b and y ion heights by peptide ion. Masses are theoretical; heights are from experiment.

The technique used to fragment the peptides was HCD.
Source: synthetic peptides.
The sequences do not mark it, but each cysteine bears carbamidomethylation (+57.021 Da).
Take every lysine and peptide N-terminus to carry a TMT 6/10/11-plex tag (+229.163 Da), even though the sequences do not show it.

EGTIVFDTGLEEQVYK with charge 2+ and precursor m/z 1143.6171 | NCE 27
359.213/22 <b1>
376.276/48 <y1>
416.234/6 <b2>
517.282/24 <b3>
539.339/52 <y2>
630.366/48 <b4>
638.407/19 <y3>
729.434/63 <b5>
766.466/22 <y4>
876.503/28 <b6>
895.509/21 <y5>
991.530/100 <b7>
1024.551/14 <y6>
1092.578/16 <b8>
1137.635/4 <y7>
1149.599/9 <b9>
1194.657/20 <y8>
1262.683/10 <b10>
1295.704/56 <y9>
1391.726/7 <b11>
1410.731/14 <y10>
1557.800/20 <y11>
1656.868/9 <y12>
1747.895/4 <b14>
1910.958/3 <b15>

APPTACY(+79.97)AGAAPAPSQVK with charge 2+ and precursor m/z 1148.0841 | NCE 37
301.207/92 <b1>
376.276/68 <y1>
398.260/17 <b2>
475.344/22 <y2>
596.361/11 <b4>
603.403/12 <y3>
667.398/9 <b5>
690.435/5 <y4>
787.488/100 <y5>
827.428/7 <b6>
858.525/11 <y6>
955.577/88 <y7>
997.984/35 <y17++>
1026.615/27 <y8>
1070.458/3 <b7>
1097.652/6 <y9>
1154.673/15 <y10>
1225.710/9 <y11>
1269.554/9 <b10>
1340.591/13 <b11>
1508.681/3 <b13>
1994.961/3 <y17>

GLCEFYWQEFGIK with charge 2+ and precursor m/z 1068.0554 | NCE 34
287.192/11 <b1>
376.276/100 <y1>
400.276/28 <b2>
489.360/13 <y2>
546.381/50 <y3>
560.306/23 <b3>
689.349/40 <b4>
693.450/44 <y4>
822.492/36 <y5>
836.417/49 <b5>
950.551/35 <y6>
999.481/57 <b6>
1136.630/25 <y7>
1185.560/17 <b7>
1299.693/14 <y8>
1313.619/15 <b8>
1442.661/16 <b9>
1446.762/9 <y9>
1589.730/6 <b10>

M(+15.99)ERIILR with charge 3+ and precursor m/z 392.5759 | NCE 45
175.119/100 <y1>
288.203/34 <y2>
331.678/4 <b3++>
335.740/9 <y5++>
377.206/4 <b1>
400.261/9 <y6++>
401.287/41 <y3>
514.371/27 <y4>

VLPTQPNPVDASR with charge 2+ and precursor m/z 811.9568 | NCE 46
175.119/37 <y1>
262.151/7 <y2>
329.239/100 <b1>
333.188/68 <y3>
442.323/46 <b2>
448.215/7 <y4>
539.375/2 <b3>
547.283/1 <y5>
640.423/7 <b4>
644.336/12 <y6>
758.379/2 <y7>
768.482/7 <b5>
855.432/11 <y8>
979.577/1 <b7>
1084.538/2 <y10>
1181.591/5 <y11>
1294.675/1 <y12>

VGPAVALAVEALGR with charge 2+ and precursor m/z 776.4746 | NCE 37
175.119/19 <y1>
232.140/5 <y2>
329.239/64 <b1>
345.224/4 <y3>
386.260/38 <b2>
416.262/31 <y4>
483.313/2 <b3>
545.304/6 <y5>
554.350/17 <b4>
644.373/6 <y6>
653.418/20 <b5>
715.410/12 <y7>
724.456/27 <b6>
828.494/11 <y8>
837.540/17 <b7>
899.531/24 <y9>
908.577/22 <b8>
998.599/11 <y10>
1007.645/11 <b9>
1069.636/6 <y11>
1136.688/15 <b10>
1166.689/37 <y12>
1207.725/9 <b11>
1223.711/100 <y13>
1320.809/3 <b12>
1377.830/7 <b13>

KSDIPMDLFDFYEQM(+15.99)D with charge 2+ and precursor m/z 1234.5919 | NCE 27
281.080/24 <y2>
409.139/34 <y3>
538.181/13 <y4>
587.428/19 <b1>
674.460/6 <b2>
679.891/9 <b8++>
701.245/18 <y5>
753.426/13 <b9++>
789.487/97 <b3>
810.939/93 <b10++>
848.313/22 <y6>
884.473/55 <b11++>
902.571/100 <b4>
963.340/9 <y7>
966.005/44 <b12++>
1030.526/64 <b13++>
1094.555/82 <b14++>
1110.408/6 <y8>
1130.664/9 <b6>
1168.073/56 <b15++>
1223.493/13 <y9>
1245.691/48 <b7>
1358.775/9 <b8>
1505.844/13 <b9>
1566.613/12 <y12>
1620.871/13 <b10>
1767.939/7 <b11>